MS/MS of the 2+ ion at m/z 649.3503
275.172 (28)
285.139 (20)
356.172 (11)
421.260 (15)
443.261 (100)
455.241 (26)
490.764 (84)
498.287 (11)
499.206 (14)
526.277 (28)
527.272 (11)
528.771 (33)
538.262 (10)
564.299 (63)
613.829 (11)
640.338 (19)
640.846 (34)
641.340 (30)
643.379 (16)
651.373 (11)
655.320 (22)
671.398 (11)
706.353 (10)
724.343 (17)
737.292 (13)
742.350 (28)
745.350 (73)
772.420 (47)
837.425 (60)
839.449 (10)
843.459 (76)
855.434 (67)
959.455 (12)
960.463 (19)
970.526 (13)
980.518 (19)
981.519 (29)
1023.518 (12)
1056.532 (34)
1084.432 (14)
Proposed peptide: AVFHAESIPAAGK
Confidence: very strong
Other contenders: none
PTMs: none; Theoretical neutral mass: 1296.6826 Da; Cleavages seen: 9 of 12; Peptide ends: one end was not made by the enzyme
Ions assigned:
275.172	y3
356.172	int. FHA
443.261	y5
455.241	b4
490.764	y10++
498.287	a5
526.277	b5
564.299	y11++
613.829	y12++
640.338	prec-H2O++
643.379	y7
655.320	b6
724.343	b7-H2O
742.350	b7
772.420	y8
837.425	b8-H2O
843.459	y9
855.434	b8
980.518	y10
1023.518	b10

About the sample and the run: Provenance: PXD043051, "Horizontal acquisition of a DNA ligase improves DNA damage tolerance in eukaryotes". Organism: Adineta vaga. Sample details: material: whole animal soluble protein extract. Enzyme: trypsin. Acquired on timsTOF Pro.